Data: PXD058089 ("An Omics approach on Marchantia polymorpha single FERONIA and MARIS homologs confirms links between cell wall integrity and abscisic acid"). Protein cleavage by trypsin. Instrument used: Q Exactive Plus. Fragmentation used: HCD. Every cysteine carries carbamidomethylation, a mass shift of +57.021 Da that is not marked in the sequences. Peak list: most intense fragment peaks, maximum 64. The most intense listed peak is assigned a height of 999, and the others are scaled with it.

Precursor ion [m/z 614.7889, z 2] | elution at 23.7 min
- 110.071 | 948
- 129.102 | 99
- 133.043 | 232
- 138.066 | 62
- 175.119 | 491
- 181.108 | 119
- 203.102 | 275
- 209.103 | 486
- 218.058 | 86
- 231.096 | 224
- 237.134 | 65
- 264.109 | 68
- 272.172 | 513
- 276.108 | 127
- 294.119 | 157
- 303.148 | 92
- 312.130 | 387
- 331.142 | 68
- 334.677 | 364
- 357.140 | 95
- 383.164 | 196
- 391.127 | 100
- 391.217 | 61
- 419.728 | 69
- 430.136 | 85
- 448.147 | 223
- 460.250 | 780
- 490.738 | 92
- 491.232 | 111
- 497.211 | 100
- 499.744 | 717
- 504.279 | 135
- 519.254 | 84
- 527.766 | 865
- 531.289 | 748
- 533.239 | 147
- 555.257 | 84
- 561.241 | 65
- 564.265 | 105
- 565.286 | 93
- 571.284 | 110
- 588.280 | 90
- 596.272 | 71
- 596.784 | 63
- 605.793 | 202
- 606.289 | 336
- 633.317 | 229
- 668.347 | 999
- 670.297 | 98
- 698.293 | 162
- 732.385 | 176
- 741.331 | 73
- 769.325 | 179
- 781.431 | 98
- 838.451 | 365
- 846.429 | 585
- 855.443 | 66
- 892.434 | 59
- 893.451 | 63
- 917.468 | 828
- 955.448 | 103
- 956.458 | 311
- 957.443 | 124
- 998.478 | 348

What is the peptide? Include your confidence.
TECGIHAPTSR 99%

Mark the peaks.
[(110.07, "H immonium"), (133.04, "C(cam) immonium"), (175.12, "y1"), (181.11, "internal HA-CO"), (203.10, "a2"), (209.10, "internal HA"), (218.06, "internal CG"), (231.10, "b2"), (331.14, "internal CGI"), (334.68, "y6 2+"), (391.13, "b3"), (391.22, "y7 2+"), (419.73, "y8 2+"), (430.14, "b4-H2O"), (448.15, "b4"), (460.25, "y4"), (490.74, "y9-H2O 2+"), (491.23, "y9-NH3 2+"), (499.74, "y9 2+"), (531.29, "y5"), (533.24, "a5"), (555.26, "y10-H2O 2+"), (561.24, "b5"), (564.27, "y10 2+"), (668.35, "y6"), (670.30, "a6"), (698.29, "b6"), (741.33, "a7"), (769.33, "b7"), (781.43, "y7"), (838.45, "y8"), (998.48, "y9")]